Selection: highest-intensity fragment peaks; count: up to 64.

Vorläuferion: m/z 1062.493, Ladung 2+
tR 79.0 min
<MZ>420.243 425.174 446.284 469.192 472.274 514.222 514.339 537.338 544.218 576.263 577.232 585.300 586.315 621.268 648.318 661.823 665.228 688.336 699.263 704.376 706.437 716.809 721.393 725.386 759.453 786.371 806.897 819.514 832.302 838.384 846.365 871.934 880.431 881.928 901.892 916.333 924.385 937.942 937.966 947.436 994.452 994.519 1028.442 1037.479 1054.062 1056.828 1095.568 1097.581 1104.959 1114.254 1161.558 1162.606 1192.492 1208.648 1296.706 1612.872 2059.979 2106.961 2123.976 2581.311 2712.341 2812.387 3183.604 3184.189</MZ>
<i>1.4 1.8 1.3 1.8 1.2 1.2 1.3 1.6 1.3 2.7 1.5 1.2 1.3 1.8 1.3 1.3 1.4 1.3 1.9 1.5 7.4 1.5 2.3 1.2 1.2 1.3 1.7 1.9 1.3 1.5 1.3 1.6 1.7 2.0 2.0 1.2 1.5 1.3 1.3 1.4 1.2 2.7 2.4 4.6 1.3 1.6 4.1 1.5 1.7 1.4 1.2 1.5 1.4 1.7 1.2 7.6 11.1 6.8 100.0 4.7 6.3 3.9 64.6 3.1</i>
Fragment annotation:
ion	m/z
y6	721.393
y9	994.519
y10	1095.568
y11	1208.648
y15++	880.431
b8	916.333
y6-NH3	704.376
parent	2123.976
Putative peptide: SYGGWMM(ox)SLTSSVNSM(ox)LLK, 0.55; or SYGGWM(ox)MSLTSSVNSM(ox)LLK, 0.35
Another precursor seems to contribute: TTGIVMDSGDGVTHTVPIYEGYALPHAILR, charge 3, m/z 1061.87; its peaks: b5 472.274, y6 706.437, y7 819.514, y14 1612.872, y24 2581.311, y25 2712.341

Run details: Proteins were proteolysed with trypsin. The instrument was timsTOF Pro.